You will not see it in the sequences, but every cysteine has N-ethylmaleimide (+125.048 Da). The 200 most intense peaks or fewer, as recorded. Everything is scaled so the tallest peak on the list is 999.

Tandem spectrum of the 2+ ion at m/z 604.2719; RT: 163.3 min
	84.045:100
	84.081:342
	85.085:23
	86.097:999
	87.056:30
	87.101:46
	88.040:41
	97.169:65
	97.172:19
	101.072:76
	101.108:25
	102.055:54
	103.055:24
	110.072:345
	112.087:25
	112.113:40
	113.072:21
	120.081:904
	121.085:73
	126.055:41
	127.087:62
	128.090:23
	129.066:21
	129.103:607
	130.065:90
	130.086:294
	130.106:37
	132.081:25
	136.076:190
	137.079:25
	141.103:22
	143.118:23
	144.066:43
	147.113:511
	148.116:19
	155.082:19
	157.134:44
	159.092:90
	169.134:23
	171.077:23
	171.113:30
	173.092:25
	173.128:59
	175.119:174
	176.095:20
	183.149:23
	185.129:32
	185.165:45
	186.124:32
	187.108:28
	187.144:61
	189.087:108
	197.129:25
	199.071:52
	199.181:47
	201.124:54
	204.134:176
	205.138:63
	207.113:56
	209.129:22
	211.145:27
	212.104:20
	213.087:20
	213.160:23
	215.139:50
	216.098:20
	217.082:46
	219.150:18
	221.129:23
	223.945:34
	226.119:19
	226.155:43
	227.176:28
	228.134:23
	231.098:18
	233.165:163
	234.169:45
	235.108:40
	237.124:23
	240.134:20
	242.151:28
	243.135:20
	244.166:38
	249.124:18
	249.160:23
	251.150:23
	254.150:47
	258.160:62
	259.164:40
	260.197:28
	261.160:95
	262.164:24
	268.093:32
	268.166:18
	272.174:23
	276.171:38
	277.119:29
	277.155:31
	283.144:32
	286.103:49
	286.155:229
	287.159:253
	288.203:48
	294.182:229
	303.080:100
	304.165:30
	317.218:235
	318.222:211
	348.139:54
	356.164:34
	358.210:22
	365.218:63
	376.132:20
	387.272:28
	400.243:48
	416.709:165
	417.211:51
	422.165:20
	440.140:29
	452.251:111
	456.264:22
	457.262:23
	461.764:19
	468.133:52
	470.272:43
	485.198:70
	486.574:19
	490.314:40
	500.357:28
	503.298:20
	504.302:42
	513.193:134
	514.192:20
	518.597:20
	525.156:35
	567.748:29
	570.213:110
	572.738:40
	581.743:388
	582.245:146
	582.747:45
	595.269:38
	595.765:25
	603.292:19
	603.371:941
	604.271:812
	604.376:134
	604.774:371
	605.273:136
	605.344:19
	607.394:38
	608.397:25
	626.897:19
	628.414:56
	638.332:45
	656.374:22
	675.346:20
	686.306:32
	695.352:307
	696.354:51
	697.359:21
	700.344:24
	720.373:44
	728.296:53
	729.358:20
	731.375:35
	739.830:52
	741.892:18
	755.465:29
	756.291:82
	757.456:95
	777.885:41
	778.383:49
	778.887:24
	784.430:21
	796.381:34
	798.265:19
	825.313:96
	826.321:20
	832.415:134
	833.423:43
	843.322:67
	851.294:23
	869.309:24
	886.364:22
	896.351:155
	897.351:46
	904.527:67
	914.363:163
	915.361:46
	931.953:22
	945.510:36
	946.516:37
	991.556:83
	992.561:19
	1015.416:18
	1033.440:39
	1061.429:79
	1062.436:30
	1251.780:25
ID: CFHGWSAFK [firm]
Molecular formula: C58H74N14O13S
Calculated monoisotopic mass: 1206.5281 Da
Cleavages seen: 7 of 8
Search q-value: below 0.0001
Protein: Protein flightless-1 (fliI, Q24020)
Location: 1245-1253
Precursor neutral mass: 1206.529 Da
Order not fixed by the main ion series: C1-F2
Labelled peaks: Imm-F 120.08; precursor(2+) 604.27; y1-H2O 129.10; y1 147.11; precursor(2+) isotope 604.77; Imm-H 110.07; Imm-K-NH3 84.08; y6 695.35; y1-NH3 130.09; y2 294.18; y7(2+) 416.71; b7 914.36; b7-H2O 896.35; precursor(2+) 2nd isotope 605.27; y7 832.42; b3 513.19; y4 452.25; b4 570.21; b6-H2O 825.31; Imm-W 159.09; b5 756.29; b8 1061.43; Imm-F isotope 121.09; a3 485.20; b6 843.32; y3 365.22; a2 348.14; a5 728.30; y6 isotope 696.35; y7(2+) isotope 417.21; b7 isotope 915.36; b7-H2O isotope 897.35; y5 638.33; y7 isotope 833.42; a8 1033.44; precursor-H2O(2+) 595.27; y2-H2O 276.17; y1-H2O isotope 130.11; y2-NH3 277.16; b8 isotope 1062.44; Imm-K 101.11; precursor-H2O(2+) isotope 595.77; Imm-K-NH3 isotope 85.09; a7 886.36; y6 2nd isotope 697.36; b2 376.13; b6-H2O isotope 826.32; b6(2+) 422.17; b3 isotope 514.19; y1 isotope 148.12

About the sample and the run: Species of origin: Drosophila melanogaster. The digestion used trypsin. The instrument in this experiment was Q Exactive Plus; ions were fragmented by HCD.